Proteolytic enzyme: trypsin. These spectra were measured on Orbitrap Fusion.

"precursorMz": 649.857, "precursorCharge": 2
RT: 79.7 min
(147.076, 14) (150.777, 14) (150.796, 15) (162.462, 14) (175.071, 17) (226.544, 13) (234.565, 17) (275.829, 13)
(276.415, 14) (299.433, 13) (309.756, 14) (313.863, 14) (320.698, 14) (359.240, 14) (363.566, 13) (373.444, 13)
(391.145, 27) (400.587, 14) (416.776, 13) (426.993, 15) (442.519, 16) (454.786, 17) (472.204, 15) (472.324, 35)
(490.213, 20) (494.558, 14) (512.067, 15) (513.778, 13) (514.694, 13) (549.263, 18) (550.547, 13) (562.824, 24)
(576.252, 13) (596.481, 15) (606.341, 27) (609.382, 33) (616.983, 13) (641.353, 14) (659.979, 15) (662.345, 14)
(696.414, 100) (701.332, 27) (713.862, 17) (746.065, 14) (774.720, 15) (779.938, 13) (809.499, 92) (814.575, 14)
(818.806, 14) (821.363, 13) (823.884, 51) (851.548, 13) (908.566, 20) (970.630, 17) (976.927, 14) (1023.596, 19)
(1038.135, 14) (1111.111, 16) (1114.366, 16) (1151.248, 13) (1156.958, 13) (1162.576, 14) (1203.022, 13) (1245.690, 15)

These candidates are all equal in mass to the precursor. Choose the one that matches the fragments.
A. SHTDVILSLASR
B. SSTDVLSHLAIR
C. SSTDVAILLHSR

Answer: B
How many b and y ions does each candidate match? 1 for A, 13 for B and 9 for C.

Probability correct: 0.99
Fragment assignments: y3+ 359.240, y4+ 472.324, y5+ 609.382, y6+ 696.414, y7+ 809.499, y8+ 908.566, y8++ 454.786, y9+ 1023.596, y10++ 562.824, y11++ 606.341, b2+ 175.071, b4+ 391.145, b5+ 490.213, b5-H2O+ 472.204, a2+ 147.076